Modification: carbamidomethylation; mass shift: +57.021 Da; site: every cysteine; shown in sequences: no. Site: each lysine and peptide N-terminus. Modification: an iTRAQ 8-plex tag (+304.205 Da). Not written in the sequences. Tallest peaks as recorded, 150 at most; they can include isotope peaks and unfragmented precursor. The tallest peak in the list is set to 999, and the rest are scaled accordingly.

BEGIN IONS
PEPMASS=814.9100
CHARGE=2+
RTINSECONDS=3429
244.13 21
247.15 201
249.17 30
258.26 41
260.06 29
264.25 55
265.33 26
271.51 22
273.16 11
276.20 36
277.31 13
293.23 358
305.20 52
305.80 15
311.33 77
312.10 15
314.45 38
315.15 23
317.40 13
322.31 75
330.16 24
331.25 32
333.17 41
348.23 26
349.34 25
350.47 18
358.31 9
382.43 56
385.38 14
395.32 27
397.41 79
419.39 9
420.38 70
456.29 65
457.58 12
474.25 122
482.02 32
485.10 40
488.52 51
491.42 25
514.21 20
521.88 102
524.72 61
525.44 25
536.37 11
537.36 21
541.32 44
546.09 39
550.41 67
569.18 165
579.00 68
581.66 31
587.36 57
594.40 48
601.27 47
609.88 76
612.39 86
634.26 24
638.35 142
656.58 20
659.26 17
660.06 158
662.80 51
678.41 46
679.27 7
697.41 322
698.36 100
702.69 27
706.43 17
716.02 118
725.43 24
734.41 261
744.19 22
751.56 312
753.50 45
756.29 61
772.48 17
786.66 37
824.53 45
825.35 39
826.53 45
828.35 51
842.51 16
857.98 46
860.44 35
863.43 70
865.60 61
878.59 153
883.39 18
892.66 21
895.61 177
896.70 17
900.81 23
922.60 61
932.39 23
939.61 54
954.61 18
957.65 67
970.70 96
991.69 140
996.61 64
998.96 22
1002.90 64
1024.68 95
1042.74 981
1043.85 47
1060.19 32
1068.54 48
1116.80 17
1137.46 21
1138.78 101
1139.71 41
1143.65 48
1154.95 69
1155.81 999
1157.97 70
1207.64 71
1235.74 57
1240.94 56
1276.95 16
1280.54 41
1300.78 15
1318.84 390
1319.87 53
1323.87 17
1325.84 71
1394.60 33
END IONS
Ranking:
1) DAFLGSFLYEY 99%
Molecular formula: C72[13C]7H109N14[15N]O22
Calculated monoisotopic mass: 1627.8077 Da
Intensity explained: 49%
Bonds covered: 8 of 10
Precursor neutral mass: 1627.805 Da
Order not fixed by the main ion series: G5-S6, E10-Y11
Assigned peaks:
y(2)-H2O+	293.23
y(2)+	311.33
b(1)+	420.38
y(3)-H2O+	456.29
y(3)+	474.25
b(2)+	491.42
y(4)+	587.36
b(3)+	638.35
y(5)+	734.41
b(4)+	751.56
y(7)-H2O+	860.44
y(7)+	878.59
b(6)+	895.61
b(6)+ isotope	896.70
y(8)+	991.69
b(7)-H2O+	1024.68
b(7)+	1042.74
b(7)+ isotope	1043.85
y(9)+	1138.78
y(9)+ isotope	1139.71
b(8)+	1155.81
b(9)+	1318.84
b(9)+ isotope	1319.87

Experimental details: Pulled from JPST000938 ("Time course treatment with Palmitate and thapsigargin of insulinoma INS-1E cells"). Sample from Rattus rattus. Sample details: material: INS-1E insulinoma cells; strain: INS-1E. Proteins were proteolysed with trypsin. Instrument used: LTQ Orbitrap Velos. Fragmentation used: CID. The fragment scans are low resolution (about ±0.5 m/z).